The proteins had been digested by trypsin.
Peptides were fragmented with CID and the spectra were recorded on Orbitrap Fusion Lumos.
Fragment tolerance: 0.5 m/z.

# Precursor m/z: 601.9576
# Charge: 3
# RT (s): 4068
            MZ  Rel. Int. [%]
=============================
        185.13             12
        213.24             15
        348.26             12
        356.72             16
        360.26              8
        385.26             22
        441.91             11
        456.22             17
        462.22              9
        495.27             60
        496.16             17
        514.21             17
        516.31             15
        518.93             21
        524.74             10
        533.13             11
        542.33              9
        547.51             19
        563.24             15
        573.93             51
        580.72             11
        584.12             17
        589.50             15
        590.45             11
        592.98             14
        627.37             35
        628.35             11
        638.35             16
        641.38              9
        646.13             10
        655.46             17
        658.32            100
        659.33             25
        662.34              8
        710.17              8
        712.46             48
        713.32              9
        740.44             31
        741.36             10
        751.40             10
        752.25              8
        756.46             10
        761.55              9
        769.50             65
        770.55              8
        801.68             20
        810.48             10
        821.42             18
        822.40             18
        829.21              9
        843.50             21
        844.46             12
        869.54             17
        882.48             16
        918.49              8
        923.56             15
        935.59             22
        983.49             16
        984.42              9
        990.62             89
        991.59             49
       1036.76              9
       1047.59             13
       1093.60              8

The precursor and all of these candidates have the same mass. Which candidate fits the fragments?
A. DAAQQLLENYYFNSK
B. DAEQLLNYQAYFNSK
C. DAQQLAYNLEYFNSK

Select A (DAAQQLLENYYFNSK). b and y ions matched in the spectrum: 15 for A, 4 for B and 6 for C.

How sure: firm
What each peak is:
658.32 → y5
495.27 → y4
573.93 → b10++
627.37 → b6
740.44 → b7
659.33 → y5 13C
935.59 → y7
821.42 → y6
514.21 → b5
496.16 → y4 13C
869.54 → b8
655.46 → b11++
983.49 → b9
589.50 → y9++
348.26 → y3
628.35 → b6 13C
646.13 → y10++
741.36 → b7 13C
641.38 → y5-NH3
984.42 → b9 13C
710.17 → y11++